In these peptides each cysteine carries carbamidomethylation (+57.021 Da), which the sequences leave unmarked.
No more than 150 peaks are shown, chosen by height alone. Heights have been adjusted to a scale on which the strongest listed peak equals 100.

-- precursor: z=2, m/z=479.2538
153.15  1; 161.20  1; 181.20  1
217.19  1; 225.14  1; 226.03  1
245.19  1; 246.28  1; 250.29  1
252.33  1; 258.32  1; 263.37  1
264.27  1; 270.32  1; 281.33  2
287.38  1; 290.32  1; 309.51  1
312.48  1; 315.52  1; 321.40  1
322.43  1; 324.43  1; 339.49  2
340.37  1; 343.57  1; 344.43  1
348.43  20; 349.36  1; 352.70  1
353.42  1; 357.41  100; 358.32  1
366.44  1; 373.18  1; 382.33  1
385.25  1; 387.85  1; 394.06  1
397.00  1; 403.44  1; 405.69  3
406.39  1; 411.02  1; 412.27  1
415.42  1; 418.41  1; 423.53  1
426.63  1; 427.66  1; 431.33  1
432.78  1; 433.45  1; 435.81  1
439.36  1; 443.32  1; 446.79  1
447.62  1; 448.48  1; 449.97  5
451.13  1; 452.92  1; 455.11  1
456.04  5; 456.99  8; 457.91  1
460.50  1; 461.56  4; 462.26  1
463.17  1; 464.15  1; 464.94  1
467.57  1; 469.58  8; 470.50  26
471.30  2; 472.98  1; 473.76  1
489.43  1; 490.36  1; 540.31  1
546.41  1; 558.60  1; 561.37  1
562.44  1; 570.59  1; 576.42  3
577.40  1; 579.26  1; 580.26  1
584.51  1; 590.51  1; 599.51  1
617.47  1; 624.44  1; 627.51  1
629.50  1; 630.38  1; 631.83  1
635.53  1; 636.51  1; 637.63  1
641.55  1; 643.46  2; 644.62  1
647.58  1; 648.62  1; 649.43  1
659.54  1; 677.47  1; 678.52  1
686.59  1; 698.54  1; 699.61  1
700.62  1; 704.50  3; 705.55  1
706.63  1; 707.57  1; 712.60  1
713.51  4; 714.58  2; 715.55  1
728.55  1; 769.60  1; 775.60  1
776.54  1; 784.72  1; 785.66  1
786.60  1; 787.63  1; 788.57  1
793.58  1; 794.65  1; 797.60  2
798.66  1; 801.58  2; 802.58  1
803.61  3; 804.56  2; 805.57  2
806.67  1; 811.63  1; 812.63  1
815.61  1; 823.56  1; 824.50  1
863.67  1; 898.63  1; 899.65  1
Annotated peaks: 576.42 is y5 | 713.51 is y6 +H | 357.41 is y6++ | 469.58 is b4 | 348.43 is y6-H2O++ | 470.50 is p-H2O++ | 577.40 is y5 isotope | 714.58 is y6 isotope
Top hit: FPHSAHQK(+6)
P(correct): 99%
Alternatives: nothing close
PTMs: a heavy SILAC label on K8
Chemical formula: C37[13C]6H62N14O11
Calculated mass: 956.4924 Da
Source protein: Large ribosomal subunit protein eL14 (RPL14, P50914)
Location: 64-71
Organism: Homo sapiens
Neutral mass: 956.493 Da
Order not fixed by the main ion series: F1-P2, A5-K8

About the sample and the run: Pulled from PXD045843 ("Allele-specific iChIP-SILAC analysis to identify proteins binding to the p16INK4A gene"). The biological material was derived from Homo sapiens. SILAC heavy/light cells mixed, anti-FLAG iChIP, short SDS-PAGE cut into 6 gel pieces, in-gel trypsin digestion; nano-LC C18 reversed phase on LTQ Orbitrap Velos. Sample details: strain: HCT116; material: cells; treatment: anti-FLAG immunoprecipitation (iChIP of p16INK4A locus). Enzyme: trypsin. MS2 spectra: CID, acquired on LTQ Orbitrap Velos. Fragment masses are of low resolution, good to about 0.5 m/z.